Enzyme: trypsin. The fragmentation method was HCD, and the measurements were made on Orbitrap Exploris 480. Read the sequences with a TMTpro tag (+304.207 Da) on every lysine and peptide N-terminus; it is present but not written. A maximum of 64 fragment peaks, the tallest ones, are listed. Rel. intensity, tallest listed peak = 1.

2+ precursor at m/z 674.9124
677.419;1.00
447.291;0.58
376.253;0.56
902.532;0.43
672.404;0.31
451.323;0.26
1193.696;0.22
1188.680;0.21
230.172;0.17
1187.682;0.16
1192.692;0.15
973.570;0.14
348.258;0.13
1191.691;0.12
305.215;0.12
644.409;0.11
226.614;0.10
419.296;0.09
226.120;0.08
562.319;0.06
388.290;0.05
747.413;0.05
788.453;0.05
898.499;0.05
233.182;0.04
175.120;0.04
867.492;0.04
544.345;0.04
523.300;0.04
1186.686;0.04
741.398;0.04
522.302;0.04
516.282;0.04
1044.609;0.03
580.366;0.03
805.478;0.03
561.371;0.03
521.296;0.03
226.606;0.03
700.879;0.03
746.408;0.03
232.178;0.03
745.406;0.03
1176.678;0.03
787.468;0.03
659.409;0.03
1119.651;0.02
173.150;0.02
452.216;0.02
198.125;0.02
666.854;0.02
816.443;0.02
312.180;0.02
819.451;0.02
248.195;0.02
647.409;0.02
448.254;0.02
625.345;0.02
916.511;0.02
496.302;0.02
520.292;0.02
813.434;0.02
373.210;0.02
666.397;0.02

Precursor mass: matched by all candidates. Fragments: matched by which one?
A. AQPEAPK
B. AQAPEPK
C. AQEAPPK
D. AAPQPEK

The peptide is AAPQPEK (D). Counting the matched b and y ions gives 4 for A, 6 for B, 4 for C and 11 for D.

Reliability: high
Assignments: 198.125 int(PQ-CO), 226.120 int(PQ), 305.215 intact tag, 348.258 a1, 376.253 b1, 419.296 a2, 447.291 b2, 451.323 y1, 452.216 int(PQPE), 544.345 b3, 580.366 y2, 644.409 a4, 659.409 y3-H2O, 666.397 prec-NH3 2+, 672.404 b4, 677.419 y3, 787.468 y4-H2O, 788.453 y4-NH3, 805.478 y4, 898.499 b6, 902.532 y5, 973.570 y6